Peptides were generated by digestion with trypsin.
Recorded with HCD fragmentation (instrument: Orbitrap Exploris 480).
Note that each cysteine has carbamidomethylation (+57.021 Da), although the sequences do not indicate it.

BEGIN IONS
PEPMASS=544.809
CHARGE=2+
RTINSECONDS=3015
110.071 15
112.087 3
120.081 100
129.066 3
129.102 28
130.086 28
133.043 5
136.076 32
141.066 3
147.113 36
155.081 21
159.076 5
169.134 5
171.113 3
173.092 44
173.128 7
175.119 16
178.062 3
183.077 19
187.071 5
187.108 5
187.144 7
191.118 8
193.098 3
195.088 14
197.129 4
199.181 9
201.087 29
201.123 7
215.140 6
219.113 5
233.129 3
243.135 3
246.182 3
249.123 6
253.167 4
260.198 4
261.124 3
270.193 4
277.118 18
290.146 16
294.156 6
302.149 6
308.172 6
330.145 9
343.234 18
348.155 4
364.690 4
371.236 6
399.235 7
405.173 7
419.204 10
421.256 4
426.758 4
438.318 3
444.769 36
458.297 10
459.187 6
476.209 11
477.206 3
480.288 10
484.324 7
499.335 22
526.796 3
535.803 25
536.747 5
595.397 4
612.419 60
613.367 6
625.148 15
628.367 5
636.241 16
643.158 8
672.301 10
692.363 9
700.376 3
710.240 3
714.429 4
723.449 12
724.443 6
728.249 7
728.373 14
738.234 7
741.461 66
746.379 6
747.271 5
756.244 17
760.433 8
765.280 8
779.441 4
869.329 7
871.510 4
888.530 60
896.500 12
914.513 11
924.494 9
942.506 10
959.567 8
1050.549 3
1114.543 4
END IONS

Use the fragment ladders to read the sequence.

With a charge of 2+, the precursor at m/z 544.809 amounts to 1087.603 Da as a neutral molecule.

Take water plus a proton (19.018) as the start and read the y series from the C-terminus:
y1 147.113: +128.095 = K
y2 246.182: +99.069 = V
y3 343.234: +97.052 = P
y4 499.335: +156.101 = R
y5 612.419: +113.084 = L/I
y6 741.461: +129.042 = E
y7 888.530: +147.069 = F
y8 959.567: +71.037 = A
How far from the last y ion to MH+? 129.04 = E

b-ion series, N-terminus onward, starting at 1.007 (a proton):
b2 201.087: +200.080 = a gap consistent with A + E
b3 348.155: +147.068 = F
b? 746.379: +398.224 = an unread stretch
b? 942.506: +196.127 = a gap consistent with P + V
Gap between the last b ion and the whole peptide (MH+, less water): 128.09 = K

The peptide that matches is EAFELRPVK, with a calculated mass of 1087.603 Da. The masses do not tell L from I, so that choice is not read from the ladders.

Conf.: very strong, 99%
Fragment ions: 147.113 y1 | 246.182 y2 | 343.234 y3 | 499.335 y4 | 612.419 y5 | 741.461 y6 | 371.236 y6 2+ | 888.530 y7 | 444.769 y7 2+ | 959.567 y8 | 480.288 y8 2+ | 201.087 b2 | 348.155 b3 | 746.379 b6 | 942.506 b8 | 129.102 y1-H2O | 130.086 y1-NH3 | 595.397 y5-NH3 | 723.449 y6-H2O | 871.510 y7-NH3 | 183.077 b2-H2O | 330.145 b3-H2O | 459.187 b4-H2O | 728.373 b6-H2O | 364.690 b6-H2O 2+ | 924.494 b8-H2O | 173.092 a2 | 914.513 a8 | 535.803 precursor-H2O 2+ | 169.134 internal PV-CO | 191.118 internal AF-CO | 197.129 internal PV | 215.140 internal EL-CO | 219.113 internal AF | 243.135 internal EL | 249.123 internal FE-CO | 270.193 internal LR | 277.118 internal FE | 399.235 internal ELR | 112.087 immonium R-NH3 | 120.081 immonium F